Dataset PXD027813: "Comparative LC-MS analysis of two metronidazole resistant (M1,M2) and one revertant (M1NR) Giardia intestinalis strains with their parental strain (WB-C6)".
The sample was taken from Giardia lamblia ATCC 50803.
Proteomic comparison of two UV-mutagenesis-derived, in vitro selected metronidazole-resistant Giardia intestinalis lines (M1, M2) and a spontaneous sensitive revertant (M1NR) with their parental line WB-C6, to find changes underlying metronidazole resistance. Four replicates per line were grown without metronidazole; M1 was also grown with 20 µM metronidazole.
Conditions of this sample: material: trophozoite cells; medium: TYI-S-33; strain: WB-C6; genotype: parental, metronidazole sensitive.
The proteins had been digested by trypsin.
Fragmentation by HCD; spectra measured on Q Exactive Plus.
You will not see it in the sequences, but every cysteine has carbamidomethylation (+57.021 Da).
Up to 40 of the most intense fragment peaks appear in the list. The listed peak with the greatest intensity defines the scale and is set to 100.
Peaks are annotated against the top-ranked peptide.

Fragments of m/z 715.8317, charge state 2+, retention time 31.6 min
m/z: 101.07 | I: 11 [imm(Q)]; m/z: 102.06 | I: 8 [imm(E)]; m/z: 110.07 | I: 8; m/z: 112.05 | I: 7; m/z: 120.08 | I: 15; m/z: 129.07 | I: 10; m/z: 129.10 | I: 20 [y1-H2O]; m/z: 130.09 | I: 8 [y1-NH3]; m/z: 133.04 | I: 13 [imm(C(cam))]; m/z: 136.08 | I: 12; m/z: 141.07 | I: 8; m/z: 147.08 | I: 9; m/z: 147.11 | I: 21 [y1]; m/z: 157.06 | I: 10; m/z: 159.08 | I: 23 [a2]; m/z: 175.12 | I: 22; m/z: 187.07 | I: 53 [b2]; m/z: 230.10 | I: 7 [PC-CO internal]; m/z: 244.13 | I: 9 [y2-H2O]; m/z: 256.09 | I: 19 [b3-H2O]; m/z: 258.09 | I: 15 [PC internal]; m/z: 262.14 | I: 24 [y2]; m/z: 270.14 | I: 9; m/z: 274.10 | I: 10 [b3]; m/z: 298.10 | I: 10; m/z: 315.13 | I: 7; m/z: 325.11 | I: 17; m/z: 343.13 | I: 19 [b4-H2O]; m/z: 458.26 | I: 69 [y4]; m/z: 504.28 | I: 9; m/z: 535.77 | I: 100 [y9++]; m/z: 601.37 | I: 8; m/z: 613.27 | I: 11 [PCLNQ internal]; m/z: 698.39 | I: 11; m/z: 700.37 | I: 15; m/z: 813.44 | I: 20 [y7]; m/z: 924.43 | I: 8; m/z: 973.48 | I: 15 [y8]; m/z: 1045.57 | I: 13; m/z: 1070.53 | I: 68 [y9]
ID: GESSPCLNQPVDK, probability 99%
PTMs: only the fixed ones | Formula: C58H95N17O23S | Precursor mass error: -1.3 ppm | Explained intensity: 72% | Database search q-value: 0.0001 | Taxon: Giardia intestinalis | Precursor neutral mass: 1429.649 Da | Stretches of unproven order: G1-E2, L7-Q9, P10-V11